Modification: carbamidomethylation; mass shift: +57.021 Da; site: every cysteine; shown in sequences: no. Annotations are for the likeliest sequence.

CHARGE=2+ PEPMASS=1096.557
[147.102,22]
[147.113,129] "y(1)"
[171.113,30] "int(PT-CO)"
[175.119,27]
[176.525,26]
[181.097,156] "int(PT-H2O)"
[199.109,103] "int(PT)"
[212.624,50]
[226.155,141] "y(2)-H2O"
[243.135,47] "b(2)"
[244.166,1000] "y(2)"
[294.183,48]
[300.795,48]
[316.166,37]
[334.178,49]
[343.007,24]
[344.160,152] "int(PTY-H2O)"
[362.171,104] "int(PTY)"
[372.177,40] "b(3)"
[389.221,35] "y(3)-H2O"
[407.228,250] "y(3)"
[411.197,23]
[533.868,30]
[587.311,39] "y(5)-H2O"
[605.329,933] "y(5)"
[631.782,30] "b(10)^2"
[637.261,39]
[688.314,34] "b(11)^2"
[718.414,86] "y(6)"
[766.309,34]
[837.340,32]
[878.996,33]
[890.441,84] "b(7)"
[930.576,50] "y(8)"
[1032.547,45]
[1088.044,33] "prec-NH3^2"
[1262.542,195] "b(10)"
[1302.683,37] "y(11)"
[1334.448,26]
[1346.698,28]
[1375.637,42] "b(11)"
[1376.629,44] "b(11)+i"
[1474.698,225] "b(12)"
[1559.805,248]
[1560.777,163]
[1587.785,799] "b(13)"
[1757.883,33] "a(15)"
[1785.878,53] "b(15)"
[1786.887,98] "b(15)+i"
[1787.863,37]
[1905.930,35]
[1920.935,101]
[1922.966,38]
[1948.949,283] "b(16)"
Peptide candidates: {"IEEFQSRPCDIVIPTYPK": "99%"}
Mods: only the fixed ones
Calculated mass: 2191.0983 Da
Cleavages seen: 10 of 17
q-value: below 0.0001
Source protein: Sulfotransferase 1B1 (Sult1b1, P52847)
Protein positions: 31-48
Organism: Rattus norvegicus
Observed mass: 2191.099 Da

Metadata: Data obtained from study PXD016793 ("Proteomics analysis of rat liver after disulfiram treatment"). Taxonomy: Rattus norvegicus. Conditions of this sample: strain: Sprague-Dawley; material: liver; treatment: none (standard diet alone); dose: 0 mg/kg body weight; medium: standard diet; time: 12 weeks. Protease used: trypsin. Fragmentation by HCD; spectra measured on Q Exactive.